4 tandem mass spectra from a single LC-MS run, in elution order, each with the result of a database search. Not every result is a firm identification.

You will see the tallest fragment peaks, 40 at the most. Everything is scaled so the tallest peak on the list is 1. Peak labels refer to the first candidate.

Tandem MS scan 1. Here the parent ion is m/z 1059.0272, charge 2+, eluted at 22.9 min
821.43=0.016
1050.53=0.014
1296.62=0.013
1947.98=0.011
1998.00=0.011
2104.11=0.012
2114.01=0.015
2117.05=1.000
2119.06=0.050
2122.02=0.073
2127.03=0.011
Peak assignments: {"1296.62": "y10", "821.43": "b7", "1050.53": "prec-17^2", "2117.05": "prec"}
Peptide: DLGIWHVPNKSPM[Oxidation]QHWR (confidence 0.60)

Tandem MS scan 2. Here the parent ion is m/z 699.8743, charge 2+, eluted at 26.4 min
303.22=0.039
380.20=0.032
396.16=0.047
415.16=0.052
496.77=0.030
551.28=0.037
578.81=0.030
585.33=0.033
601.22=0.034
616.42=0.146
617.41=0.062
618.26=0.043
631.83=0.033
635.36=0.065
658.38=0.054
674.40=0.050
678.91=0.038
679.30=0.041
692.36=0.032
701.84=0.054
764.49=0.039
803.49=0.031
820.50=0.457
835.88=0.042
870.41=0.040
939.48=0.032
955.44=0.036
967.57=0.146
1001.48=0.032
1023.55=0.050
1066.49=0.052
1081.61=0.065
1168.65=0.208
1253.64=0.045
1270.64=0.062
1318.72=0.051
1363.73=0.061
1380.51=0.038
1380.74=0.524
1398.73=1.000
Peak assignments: {"303.22": "y2 +RK", "616.42": "y5 +SLL", "820.50": "y7 +GF", "967.57": "y8 +F", "1081.61": "y9 +N", "1168.65": "y10 +S", "618.26": "b6-18", "1398.73": "prec"}
Peptide: ETSNFGFSLLRK (confidence 0.99)
Theoretical neutral mass: 1397.7303 Da | Species: Homo sapiens

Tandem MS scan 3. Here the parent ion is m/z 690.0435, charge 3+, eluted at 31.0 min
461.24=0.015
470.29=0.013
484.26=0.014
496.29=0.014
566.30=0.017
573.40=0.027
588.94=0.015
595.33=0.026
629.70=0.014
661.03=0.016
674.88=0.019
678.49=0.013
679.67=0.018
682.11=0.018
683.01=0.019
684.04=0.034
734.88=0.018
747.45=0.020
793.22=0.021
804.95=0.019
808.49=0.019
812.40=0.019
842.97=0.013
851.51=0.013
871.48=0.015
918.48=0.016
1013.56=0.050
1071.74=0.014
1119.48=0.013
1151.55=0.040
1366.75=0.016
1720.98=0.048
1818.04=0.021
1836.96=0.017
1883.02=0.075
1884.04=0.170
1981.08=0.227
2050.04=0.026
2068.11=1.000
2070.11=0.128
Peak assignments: {"573.40": "y5", "1013.56": "y8 +YNY", "1720.98": "y14", "1884.04": "y15 +Y", "1981.08": "y16 +P", "661.03": "y16^3", "461.24": "b4", "918.48": "b8", "684.04": "prec-18^3", "2068.11": "prec"}
Peptide: SPYIDKITHYNYLILSK (confidence 0.90)
Theoretical neutral mass: 2067.1041 Da | Species: Homo sapiens

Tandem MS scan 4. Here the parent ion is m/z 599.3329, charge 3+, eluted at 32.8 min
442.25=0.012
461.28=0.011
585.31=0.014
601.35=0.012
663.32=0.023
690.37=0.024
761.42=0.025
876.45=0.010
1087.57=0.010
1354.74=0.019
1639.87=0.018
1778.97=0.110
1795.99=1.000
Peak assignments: {"1354.74": "y11", "1639.87": "y14 +LGD", "442.25": "b4", "690.37": "b6 +TF", "663.32": "y5-17", "876.45": "y7-18", "1795.99": "prec"}
Peptide: RLGDTFVLTLSDFRR (confidence 0.60)

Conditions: The specimen is from Homo sapiens. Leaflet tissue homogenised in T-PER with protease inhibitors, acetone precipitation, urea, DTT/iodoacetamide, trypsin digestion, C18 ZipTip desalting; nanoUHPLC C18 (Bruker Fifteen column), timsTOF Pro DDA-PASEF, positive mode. The protein sample was treated with trypsin for digestion.